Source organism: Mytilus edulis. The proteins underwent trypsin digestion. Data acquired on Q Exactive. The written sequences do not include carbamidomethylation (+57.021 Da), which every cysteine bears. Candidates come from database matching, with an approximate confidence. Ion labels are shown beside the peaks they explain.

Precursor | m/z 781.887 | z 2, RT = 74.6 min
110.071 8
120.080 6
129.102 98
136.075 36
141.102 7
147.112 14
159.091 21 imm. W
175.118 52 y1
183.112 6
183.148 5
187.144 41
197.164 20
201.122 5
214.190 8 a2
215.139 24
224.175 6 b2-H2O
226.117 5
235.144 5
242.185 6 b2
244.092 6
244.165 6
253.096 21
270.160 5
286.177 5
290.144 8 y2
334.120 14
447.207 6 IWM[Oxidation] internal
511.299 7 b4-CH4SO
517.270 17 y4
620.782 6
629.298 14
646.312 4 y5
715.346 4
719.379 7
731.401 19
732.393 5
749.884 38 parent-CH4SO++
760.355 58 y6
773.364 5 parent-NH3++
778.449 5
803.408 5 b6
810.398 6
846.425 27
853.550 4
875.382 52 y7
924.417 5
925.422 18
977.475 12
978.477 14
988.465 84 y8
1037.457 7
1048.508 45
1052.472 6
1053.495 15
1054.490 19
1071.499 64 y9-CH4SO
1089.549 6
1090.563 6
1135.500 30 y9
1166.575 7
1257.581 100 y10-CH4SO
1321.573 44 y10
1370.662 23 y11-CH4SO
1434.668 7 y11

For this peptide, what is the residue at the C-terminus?
Arginine, i.e. R.

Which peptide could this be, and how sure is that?
KIWM[Oxidation]LDNENLDR, probability 99%

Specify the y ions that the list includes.
y1, y2, y4, y5, y6, y7, y8, y9, y10 and y11.

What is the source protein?
SLC3A1 (MEDL_48134, A0A8S3TWK2), residues 457 to 468 (other genes whose proteins hold it: 1).

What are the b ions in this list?
b2 and b6.